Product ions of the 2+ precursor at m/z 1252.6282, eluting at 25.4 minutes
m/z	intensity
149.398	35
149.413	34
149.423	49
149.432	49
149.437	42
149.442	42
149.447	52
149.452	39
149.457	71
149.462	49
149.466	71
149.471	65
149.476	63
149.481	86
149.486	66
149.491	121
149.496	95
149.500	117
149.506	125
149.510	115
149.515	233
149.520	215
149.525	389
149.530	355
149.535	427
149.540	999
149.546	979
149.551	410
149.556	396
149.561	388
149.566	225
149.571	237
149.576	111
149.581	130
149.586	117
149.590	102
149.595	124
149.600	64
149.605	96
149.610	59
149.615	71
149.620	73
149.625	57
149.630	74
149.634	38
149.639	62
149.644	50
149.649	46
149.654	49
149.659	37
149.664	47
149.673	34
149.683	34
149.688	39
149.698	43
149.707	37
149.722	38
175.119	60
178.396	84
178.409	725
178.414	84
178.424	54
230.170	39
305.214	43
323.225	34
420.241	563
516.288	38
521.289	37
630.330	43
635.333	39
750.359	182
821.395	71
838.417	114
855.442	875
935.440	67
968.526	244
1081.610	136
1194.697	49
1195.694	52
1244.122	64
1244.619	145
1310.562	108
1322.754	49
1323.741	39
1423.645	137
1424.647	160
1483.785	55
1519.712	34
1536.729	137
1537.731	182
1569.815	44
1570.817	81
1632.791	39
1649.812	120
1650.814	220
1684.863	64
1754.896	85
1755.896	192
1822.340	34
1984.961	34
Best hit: [TMTpro]-N[Deamidated]TNDANSC[Carbamidomethyl]QIIIPQNQVNR, firm, 99%
Elemental formula: C96[13C]7H171N31[15N]2O37S; Theoretical neutral mass: 2503.2410 Da; Precursor mass error: +0.3 ppm; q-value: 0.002; Order not shown by the fragments: S7-C8, P13-Q14, Q16-N18
Explained peaks: 175.119 = y1, 516.288 = y4, 630.330 = y5, 855.442 = y7, 968.526 = y8, 1081.610 = y9, 1194.697 = y10, 1322.754 = y11, 1569.815 = y13, 1754.896 = y15, 420.241 = b1, 521.289 = b2, 635.333 = b3, 750.359 = b4, 821.395 = b5, 935.440 = b6, 1310.562 = b9, 1423.645 = b10, 1536.729 = b11, 1649.812 = b12, 838.417 = y7-NH3, 1519.712 = b11-NH3, 1632.791 = b12-NH3, 1244.122 = precursor-NH3^2, 305.214 = whole tag, 1195.694 = y10 13C, 1244.619 = precursor-NH3^2 13C, 1424.647 = b10 13C, 1537.731 = b11 13C, 1570.817 = y13 13C, 1650.814 = b12 13C

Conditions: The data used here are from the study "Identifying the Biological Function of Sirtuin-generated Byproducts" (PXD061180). The sample comes from Homo sapiens. Recorded for this sample: strain: HCT116; material: cell lysate; extract: soluble fraction after 48-58 °C heat gradient; multiplexed treatments: water control, O-acetyl-ADP-ribose, ADP-ribose, nicotinamide, NAD, AMP (1 mM each). The protease used was trypsin. The spectra come from Orbitrap Fusion Lumos, and fragmentation was by HCD.